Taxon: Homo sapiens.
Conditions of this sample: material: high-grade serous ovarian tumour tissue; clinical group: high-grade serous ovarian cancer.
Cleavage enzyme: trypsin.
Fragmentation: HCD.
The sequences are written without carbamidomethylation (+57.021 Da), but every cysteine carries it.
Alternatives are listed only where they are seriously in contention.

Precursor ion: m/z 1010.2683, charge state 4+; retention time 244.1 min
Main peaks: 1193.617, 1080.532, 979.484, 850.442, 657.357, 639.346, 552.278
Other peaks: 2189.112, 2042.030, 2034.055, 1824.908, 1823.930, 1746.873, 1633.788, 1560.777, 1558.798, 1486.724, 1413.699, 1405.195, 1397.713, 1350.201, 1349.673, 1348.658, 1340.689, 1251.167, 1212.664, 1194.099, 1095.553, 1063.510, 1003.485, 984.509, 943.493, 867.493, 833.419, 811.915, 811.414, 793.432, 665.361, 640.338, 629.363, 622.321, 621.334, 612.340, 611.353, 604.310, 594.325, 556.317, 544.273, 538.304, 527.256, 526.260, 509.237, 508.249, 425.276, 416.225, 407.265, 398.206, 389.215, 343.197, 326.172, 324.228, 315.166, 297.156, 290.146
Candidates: {"GGSITQIPILTMPNDDITHPIPDLTGFITEGQIYVDR": "very high, 99%"}
Modifications: none; Molecular formula: C180H285N45O58S; Theoretical neutral mass: 4037.0456 Da; Error: -0.4 ppm; Cleavages seen: 18 of 36; Taxon: Homo sapiens; Residues the ladder does not order: G1-I4, T5-Q6, L10-M12, P13-H19, P20-I21, P22-T25, G31-Q32, D36-R37
Ion assignments: {"290.15": "y2", "389.22": "y3", "552.28": "y4", "665.36": "y5", "850.44": "y7", "979.48": "y8", "1080.53": "y9", "1193.62": "y10", "1340.69": "y11", "1397.71": "y12", "1823.93": "y16", "2034.06": "y18", "1413.70": "y25²⁺", "1095.55": "y29³⁺", "315.17": "b4", "544.27": "b6", "657.36": "b7", "867.49": "b9", "1212.66": "b12", "833.42": "y7-NH3", "1063.51": "y9-NH3", "1405.20": "y25-NH3²⁺", "297.16": "b4-H2O", "398.21": "b5-H2O", "526.26": "b6-H2O", "639.35": "b7-H2O", "629.36": "a7", "324.23": "internal-IPI", "326.17": "internal-IPD", "343.20": "internal-ITQ", "425.28": "internal-PILT", "556.32": "internal-PILTM"}